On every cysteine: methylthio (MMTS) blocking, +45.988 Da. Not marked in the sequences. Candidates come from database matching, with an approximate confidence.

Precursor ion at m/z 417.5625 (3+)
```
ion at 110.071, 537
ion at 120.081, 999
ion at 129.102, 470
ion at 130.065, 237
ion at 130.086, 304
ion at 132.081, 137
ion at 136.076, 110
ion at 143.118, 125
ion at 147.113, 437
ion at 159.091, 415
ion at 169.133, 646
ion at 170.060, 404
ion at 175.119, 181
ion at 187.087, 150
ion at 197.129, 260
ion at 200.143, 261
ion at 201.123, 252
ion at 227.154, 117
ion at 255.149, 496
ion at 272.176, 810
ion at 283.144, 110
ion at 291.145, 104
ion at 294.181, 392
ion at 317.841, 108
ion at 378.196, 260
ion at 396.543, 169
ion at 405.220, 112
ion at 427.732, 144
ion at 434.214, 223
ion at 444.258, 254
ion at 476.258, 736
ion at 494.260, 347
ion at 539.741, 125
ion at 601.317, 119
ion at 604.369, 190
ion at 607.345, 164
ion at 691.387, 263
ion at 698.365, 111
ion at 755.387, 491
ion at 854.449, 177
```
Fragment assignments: 147.113 y1, 601.317 y5, 698.365 y6, 755.387 y7, 378.196 y7(2+), 854.449 y8, 427.732 y8(2+), 476.258 y9(2+), 317.841 y9(3+), 129.102 y1-18, 130.086 y1-17, 691.387 y7-64, 444.258 y9-64(2+), 272.176 a2, 110.071 immonium H, 159.091 immonium W
Match: WLPVGPHIM(+15.99)GK [99%]
Modifications: oxidation on M9; Calculated monoisotopic mass: 1249.6641 Da; Mass error: +1.2 ppm; Share of listed intensity explained: 47%; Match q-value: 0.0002; Organism: Rattus norvegicus; Order not fixed by the main ion series: W1-L2, H7-G10

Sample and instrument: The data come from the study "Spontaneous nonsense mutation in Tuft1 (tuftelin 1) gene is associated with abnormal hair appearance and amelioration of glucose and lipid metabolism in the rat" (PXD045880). Sample from Rattus norvegicus. Conditions of this sample: strain: BXH6 recombinant inbred; material: liver; genotype: Tuft1 nonsense mutant. The enzyme used for digestion was trypsin. MS/MS on Orbitrap Exploris 480, fragmentation by HCD.